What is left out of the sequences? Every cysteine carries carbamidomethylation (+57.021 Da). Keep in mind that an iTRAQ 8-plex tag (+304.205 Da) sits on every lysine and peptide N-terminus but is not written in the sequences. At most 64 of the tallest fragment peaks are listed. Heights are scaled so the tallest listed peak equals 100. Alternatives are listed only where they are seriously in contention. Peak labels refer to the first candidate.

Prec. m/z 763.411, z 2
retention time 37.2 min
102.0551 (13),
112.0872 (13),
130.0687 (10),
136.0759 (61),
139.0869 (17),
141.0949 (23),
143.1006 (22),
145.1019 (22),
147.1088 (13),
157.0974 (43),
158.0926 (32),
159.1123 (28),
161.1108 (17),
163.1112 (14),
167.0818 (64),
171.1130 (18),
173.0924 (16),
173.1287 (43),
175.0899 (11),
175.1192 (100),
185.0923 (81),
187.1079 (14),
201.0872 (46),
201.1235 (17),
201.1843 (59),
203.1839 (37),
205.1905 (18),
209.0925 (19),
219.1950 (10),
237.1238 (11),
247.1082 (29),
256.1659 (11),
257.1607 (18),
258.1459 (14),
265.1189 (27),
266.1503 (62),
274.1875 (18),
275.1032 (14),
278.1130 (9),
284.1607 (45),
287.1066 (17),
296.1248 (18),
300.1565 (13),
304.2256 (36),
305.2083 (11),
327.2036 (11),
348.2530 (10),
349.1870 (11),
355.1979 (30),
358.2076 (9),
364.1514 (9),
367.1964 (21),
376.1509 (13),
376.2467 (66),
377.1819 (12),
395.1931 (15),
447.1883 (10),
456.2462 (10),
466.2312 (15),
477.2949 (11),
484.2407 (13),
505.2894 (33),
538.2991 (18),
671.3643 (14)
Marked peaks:
175.1192 y_1
376.2467 b_1
266.1503 internal PSV-H2O
136.0759 imm Y
284.1607 internal PSV
505.2894 b_2
158.0926 y_1-NH3
355.1979 internal PSVA
257.1607 y_2-NH3
274.1875 y_2
538.2991 y_4
258.1459 internal SVA
671.3643 b_4-H2O
102.0551 imm E
484.2407 internal PSVAE
300.1565 internal VAE
112.0872 imm R-NH3
477.2949 a_2
305.2083 whole tag
348.2530 a_1
364.1514 internal AEY
358.2076 y_3-NH3
Top candidate: AEPSVAEYTVR
Confidence: 0.99
Modifications: only the fixed ones
Chemical formula: C60[13C]7H108N17[15N]O22
Calculated mass: 1524.8091 Da
Intensity explained: 39%
Bonds covered: 5 of 10
From protein: DnaJ homolog subfamily C member 3 (Dnajc3, Q9R0T3)
Observed mass: 1524.807 Da

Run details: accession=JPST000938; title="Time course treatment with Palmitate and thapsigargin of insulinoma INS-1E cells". Sample origin: Rattus rattus. Experimental condition: material: INS-1E insulinoma cells; strain: INS-1E. The protease used was trypsin. MS instrument: LTQ Orbitrap Velos | fragmentation: HCD.